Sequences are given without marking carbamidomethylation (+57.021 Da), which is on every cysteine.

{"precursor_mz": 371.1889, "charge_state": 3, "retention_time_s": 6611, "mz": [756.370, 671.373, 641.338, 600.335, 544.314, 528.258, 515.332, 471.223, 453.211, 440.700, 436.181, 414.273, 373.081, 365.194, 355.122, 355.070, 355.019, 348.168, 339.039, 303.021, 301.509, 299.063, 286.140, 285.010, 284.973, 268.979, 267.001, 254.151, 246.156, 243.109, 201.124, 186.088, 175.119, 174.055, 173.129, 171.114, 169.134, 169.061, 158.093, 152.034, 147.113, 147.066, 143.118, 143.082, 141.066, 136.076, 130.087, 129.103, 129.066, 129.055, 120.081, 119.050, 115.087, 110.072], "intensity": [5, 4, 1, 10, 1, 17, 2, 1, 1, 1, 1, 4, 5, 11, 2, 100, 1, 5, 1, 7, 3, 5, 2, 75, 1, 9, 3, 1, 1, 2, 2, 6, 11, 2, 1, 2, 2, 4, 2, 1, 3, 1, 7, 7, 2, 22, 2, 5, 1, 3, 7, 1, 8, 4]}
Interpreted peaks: imm. Y = 136.076; y3+ = 528.258; y2+ = 365.194; y1+ = 175.119; b2+ = 186.088; y5+ = 756.370; y2-NH3+ = 348.168; b2-NH3+ = 169.061; b3+ = 243.109; int. GLD = 286.140; a2+ = 158.093; b5+ = 471.223; b5-H2O+ = 453.211; y4+ = 641.338
Proposed peptide: GQGLDIYW[Trp->Kynurenin]R
Probability: 90%
Elemental formula: C50H74N14O15; Monoisotopic mass: 1110.5458 Da; Cleavages seen: 7 of 8; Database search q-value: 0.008; Order taken from the database: G1-Q2

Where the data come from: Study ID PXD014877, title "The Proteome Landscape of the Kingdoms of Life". Experimental condition: organism: Gallus gallus; fraction: high-pH fraction 7. Digested with trypsin. Fragmentation was carried out by HCD, with Q Exactive as the instrument.